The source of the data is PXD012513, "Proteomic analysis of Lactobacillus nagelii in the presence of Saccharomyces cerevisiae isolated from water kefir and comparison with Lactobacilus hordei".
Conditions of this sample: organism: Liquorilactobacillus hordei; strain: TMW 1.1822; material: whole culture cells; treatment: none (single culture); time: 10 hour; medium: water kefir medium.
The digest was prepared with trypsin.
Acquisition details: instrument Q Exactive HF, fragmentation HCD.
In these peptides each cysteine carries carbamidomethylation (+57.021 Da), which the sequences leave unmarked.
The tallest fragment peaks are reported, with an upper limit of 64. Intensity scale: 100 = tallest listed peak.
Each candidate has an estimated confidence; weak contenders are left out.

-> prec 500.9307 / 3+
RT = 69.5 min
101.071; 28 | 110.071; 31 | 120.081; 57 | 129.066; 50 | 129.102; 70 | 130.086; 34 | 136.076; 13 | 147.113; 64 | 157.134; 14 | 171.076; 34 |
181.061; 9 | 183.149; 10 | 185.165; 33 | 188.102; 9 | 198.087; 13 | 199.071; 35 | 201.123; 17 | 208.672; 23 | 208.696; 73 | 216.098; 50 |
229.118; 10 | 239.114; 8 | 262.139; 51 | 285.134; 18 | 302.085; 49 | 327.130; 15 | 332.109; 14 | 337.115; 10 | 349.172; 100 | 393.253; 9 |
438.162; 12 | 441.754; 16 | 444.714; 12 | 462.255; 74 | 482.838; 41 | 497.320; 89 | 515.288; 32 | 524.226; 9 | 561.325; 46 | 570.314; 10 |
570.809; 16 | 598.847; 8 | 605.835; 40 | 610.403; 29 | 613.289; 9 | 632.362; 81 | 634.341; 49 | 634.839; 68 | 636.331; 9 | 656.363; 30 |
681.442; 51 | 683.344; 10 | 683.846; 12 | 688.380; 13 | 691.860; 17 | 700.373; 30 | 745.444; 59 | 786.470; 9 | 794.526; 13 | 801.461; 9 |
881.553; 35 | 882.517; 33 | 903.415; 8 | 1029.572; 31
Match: TNQQFHLAVLSDK (99%)
Modifications: none; Molecular formula: C66H105N19O21; Precursor error: -2.0 ppm; Share of listed intensity explained: 57%; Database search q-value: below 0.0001; Stretches of unproven order: none
Annotated peaks:
349.172: y3+
632.362: y6+
462.255: y4+
129.102: y1-H2O+
634.839: y11-NH3++
147.113: y1+
745.444: y7+
120.081: imm. F
262.139: y2+
216.098: b2+
634.341: y11-H2O++
561.325: y5+
199.071: b2-NH3+
130.086: y1-NH3+
515.288: y9++
110.071: imm. H
1029.572: y9+
700.373: y12++
101.071: imm. Q
285.134: int. FH
691.860: y12-NH3++
201.123: int. LS
441.754: y8++
570.809: y10-NH3++
327.130: b3-NH3+
198.087: b2-H2O+
570.314: y10-H2O++
188.102: a2+